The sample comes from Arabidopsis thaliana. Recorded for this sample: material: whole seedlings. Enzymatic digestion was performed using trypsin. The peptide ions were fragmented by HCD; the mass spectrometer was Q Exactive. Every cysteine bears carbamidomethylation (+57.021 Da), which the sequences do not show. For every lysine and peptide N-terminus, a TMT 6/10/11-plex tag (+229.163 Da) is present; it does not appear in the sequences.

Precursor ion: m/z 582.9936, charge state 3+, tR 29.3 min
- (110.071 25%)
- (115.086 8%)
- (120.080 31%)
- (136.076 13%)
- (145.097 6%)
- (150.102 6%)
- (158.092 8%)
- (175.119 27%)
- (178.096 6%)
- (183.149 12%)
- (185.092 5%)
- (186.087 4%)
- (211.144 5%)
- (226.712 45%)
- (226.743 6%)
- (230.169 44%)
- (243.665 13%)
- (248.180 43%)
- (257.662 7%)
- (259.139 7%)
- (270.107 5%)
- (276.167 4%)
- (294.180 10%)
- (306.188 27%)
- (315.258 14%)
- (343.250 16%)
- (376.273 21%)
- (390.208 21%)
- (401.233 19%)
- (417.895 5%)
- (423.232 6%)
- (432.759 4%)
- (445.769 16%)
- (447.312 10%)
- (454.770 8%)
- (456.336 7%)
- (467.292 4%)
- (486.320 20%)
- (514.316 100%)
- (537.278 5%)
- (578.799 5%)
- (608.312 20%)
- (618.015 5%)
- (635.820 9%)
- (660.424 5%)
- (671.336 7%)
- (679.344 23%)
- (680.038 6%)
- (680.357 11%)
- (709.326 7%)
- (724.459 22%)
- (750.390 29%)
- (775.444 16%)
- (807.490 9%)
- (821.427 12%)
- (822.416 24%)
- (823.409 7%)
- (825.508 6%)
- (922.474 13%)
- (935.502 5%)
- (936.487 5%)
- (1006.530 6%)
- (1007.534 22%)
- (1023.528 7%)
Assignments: 175.119 (y1 +R) | 276.167 (y2 +T) | 423.232 (y3 +F) | 537.278 (y4 +N) | 608.312 (y5 +A) | 679.344 (y6 +A) | 750.390 (y7 +A) | 821.427 (y8 +A) | 922.474 (y9 +T) | 1023.528 (y10 +T) | 401.233 (b2 +NG) | 514.316 (b3 +I) | 724.459 (b5 +PL) | 825.508 (b6 +T) | 158.092 (y1-NH3) | 259.139 (y2-NH3) | 807.490 (b6-H2O) | 486.320 (a3) | 183.149 (internal IP-CO) | 186.087 (internal AN) | 211.144 (internal IP) | 120.080 (imm(F)) | 230.169 (cleaved tag) | 680.357 (y6+i)
Peptide call: NGIPLTTAAAANFTR
Chance of being right: 0.99
Modifications: only the fixed ones
Monoisotopic mass: 1745.9627 Da
Measured neutral mass: 1745.959 Da
Order taken from the database: N1-G2, P4-L5
Apparently also in the isolation window: IIGFDNTR (2+, m/z 582.83): 390.208 (y3) | 456.336 (b2) | 660.424 (b4) | 709.326 (y6) | 822.416 (y7)